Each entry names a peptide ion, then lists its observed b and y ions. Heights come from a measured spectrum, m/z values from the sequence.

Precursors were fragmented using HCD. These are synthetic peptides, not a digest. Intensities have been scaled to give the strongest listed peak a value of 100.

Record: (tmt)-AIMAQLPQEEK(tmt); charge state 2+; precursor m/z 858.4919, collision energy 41
301.207	100 <b1>
376.276	37 <y1>
414.291	78 <b2>
430.240	2 <y5^2+>
505.318	25 <y2>
545.332	69 <b3>
616.369	68 <b4>
634.361	20 <y3>
744.428	81 <b5>
762.419	8 <y4>
857.512	17 <b6>
859.472	80 <y5>
954.564	1 <b7>
972.556	11 <y6>
1082.623	2 <b8>
1100.615	2 <y7>
1171.652	3 <y8>
1302.693	3 <y9>

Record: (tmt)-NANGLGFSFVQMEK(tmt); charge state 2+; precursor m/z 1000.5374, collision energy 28
344.213	59 <b1>
376.276	100 <y1>
415.250	51 <b2>
505.318	49 <y2>
529.293	59 <b3>
586.315	33 <b4>
636.359	62 <y3>
699.399	100 <b5>
756.420	44 <b6>
764.417	85 <y4>
863.486	41 <y5>
903.489	64 <b7>
990.521	33 <b8>
1010.554	28 <y6>
1097.586	59 <y7>
1137.589	28 <b9>
1236.657	51 <b10>
1244.655	23 <y8>
1301.676	90 <y9>
1364.716	36 <b11>
1414.760	5 <y10>
1471.782	28 <y11>
1495.756	13 <b12>
1585.825	21 <y12>
1624.799	21 <b13>
1656.862	13 <y13>

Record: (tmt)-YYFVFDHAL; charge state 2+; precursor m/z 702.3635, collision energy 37
132.102	3 <y1>
203.139	4 <y2>
340.198	19 <y3>
393.234	34 <b1>
455.225	4 <y4>
556.297	44 <b2>
601.298	29 <b7^2+>
602.293	3 <y5>
636.816	5 <b8^2+>
703.365	74 <b3>
802.434	62 <b4>
949.502	15 <b5>
1064.529	100 <b6>

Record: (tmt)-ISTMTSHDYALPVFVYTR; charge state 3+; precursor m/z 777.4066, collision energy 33
175.119	7 <y1>
343.254	4 <b1>
439.230	2 <y3>
441.248	5 <y7^2+>
494.260	11 <b7^2+>
531.334	3 <b3>
551.774	100 <b8^2+>
633.305	51 <b9^2+>
662.374	5 <b4>
668.824	79 <b10^2+>
685.367	7 <y5>
725.366	14 <b11^2+>
763.422	10 <b5>
784.435	4 <y6>
850.454	18 <b6>
881.488	90 <y7>
994.572	13 <y8>
1065.609	13 <y9>
1228.672	12 <y10>
1343.699	9 <y11>

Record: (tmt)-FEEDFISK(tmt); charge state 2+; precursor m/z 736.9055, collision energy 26
376.276	20 <y1>
377.239	24 <b1>
463.308	34 <y2>
506.281	26 <b2>
576.392	19 <y3>
635.324	24 <b3>
723.460	100 <y4>
750.351	98 <b4>
838.487	11 <y5>
897.419	11 <b5>
967.530	22 <y6>
1010.503	23 <b6>
1096.572	20 <y7>
1097.535	25 <b7>

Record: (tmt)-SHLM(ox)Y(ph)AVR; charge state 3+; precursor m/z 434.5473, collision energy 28
175.119	19 <y1>
227.634	20 <b2^2+>
274.187	4 <y2>
284.176	26 <b3^2+>
317.202	8 <b1>
345.224	8 <y3>
357.694	17 <b4^2+>
368.148	7 <y5^2+>
424.690	31 <y6^2+>
454.261	100 <b2>
479.209	17 <b5^2+>
514.727	18 <b6^2+>
564.262	4 <b7^2+>
567.345	8 <b3>
588.254	33 <y4>
735.290	21 <y5>
848.374	3 <y6>

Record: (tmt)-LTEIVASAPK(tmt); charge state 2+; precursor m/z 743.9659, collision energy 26
343.254	31 <b1>
376.276	6 <y1>
444.302	15 <b2>
473.328	100 <y2>
544.366	23 <y3>
573.345	38 <b3>
631.398	36 <y4>
686.429	46 <b4>
702.435	46 <y5>
785.497	46 <b5>
801.503	42 <y6>
856.534	31 <b6>
914.587	17 <y7>
943.566	23 <b7>
1014.603	24 <b8>
1043.630	9 <y8>
1144.677	21 <y9>

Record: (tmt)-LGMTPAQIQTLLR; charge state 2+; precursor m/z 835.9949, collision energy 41
175.119	100 <y1>
288.203	17 <y2>
343.254	68 <b1>
400.276	92 <b2>
401.287	27 <y3>
502.335	11 <y4>
531.316	68 <b3>
630.393	8 <y5>
632.364	87 <b4>
729.417	2 <b5>
743.477	7 <y6>
800.454	30 <b6>
871.536	6 <y7>
928.512	45 <b7>
942.573	4 <y8>
1039.626	32 <y9>
1041.596	11 <b8>
1140.674	5 <y10>
1169.655	2 <b9>
1271.714	5 <y11>
1328.735	13 <y12>

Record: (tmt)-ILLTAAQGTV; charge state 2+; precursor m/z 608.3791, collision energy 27
118.086	9 <y1>
219.134	39 <y2>
276.155	18 <y3>
343.254	60 <b1>
404.214	22 <y4>
456.338	9 <b2>
475.251	7 <y5>
569.422	21 <b3>
670.470	41 <b4>
741.507	98 <b5>
812.544	100 <b6>
940.603	56 <b7>
997.624	26 <b8>